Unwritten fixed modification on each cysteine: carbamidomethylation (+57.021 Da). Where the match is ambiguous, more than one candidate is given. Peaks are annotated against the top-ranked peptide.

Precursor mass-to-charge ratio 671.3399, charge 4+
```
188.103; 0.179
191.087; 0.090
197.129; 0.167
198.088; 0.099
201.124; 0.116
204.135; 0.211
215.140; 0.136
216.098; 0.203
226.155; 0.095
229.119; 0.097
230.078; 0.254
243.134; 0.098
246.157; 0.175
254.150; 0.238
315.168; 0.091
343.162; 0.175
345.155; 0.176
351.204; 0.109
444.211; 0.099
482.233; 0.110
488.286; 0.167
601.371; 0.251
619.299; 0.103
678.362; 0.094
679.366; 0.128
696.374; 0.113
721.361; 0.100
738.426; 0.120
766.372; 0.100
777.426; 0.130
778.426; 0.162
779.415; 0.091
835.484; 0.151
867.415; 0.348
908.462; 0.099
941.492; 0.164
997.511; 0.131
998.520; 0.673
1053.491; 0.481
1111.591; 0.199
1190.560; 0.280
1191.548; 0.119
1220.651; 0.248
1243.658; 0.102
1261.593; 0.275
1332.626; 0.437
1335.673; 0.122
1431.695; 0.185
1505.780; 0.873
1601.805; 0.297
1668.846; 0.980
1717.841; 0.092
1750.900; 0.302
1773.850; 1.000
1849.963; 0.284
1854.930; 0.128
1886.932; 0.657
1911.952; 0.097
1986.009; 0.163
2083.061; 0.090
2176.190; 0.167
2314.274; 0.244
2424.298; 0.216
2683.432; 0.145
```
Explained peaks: y4+ = 482.233, y5+ = 619.299, y6+ = 766.372, y7+ = 867.415, y8+ = 1053.491, y9+ = 1190.560, y10+ = 1261.593, y11+ = 1332.626, y12+ = 1431.695, y14+ = 1601.805, y16+ = 1773.850, y17+ = 1886.932, y18+ = 1986.009, y19+ = 2083.061, b2+ = 216.098, b4+ = 444.211, b2-H2O+ = 198.088, a2+ = 188.103, int. GDG = 230.078, int. VGP = 254.150, int. IGDG = 343.162
Peptide call: NTLDVGPVIGDGLVAAHWTFHGSYR (secure)
PTMs: none
Molecular formula: C122H180N34O35
Calculated mass: 2681.3350 Da
Share of listed intensity explained: 41%
Backbone bonds with an ion: 16 of 24
Source protein: SnoaL-like polyketide cyclase (SRIMR7_00815, A0ABY3YTF7)
Location: 62-86
Neutral mass: 2681.330 Da
Residues whose order the peaks leave open: N1-T2, L3-D4, V5-G6, G10-D11, G12-L13, G22-R25

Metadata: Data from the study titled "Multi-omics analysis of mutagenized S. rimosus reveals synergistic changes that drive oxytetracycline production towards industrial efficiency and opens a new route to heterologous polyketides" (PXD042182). Sample organism: Streptomyces rimosus subsp. rimosus. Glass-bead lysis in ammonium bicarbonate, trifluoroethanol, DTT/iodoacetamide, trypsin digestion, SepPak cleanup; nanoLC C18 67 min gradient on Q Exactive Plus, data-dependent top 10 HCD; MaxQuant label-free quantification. Sample conditions: material: cells. Digested with trypsin. These are deconvoluted peaks, so an ion of higher charge, the precursor included, can appear at its 1+ m/z.